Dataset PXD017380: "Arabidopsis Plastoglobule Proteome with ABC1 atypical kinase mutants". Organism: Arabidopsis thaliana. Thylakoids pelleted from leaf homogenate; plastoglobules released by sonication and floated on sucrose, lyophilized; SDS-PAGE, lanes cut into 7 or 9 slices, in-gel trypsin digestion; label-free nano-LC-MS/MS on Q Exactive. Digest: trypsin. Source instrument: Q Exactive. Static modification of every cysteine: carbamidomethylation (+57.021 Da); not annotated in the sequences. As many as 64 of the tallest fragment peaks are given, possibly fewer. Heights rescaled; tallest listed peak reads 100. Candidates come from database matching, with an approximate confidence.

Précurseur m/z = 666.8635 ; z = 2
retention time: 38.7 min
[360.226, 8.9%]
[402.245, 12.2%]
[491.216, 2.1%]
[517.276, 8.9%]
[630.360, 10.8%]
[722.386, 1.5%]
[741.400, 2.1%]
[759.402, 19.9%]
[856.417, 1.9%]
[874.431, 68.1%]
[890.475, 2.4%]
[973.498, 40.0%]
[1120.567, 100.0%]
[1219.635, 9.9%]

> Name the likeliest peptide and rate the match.
1) IVFVDEIDAVGR | near certain, 99%

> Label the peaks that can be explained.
[(1120.567, "y10"), (874.431, "y8"), (973.498, "y9"), (759.402, "y7"), (402.245, "y4"), (630.360, "y6"), (1219.635, "y11"), (517.276, "y5"), (360.226, "b3"), (491.216, "FVDE internal"), (856.417, "y8-H2O")]

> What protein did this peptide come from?
ATP-dependent zinc metalloprotease FTSH 2, chloroplastic (FTSH2, O80860), residues 322 to 333 (not unique: other genes encoding it, 5).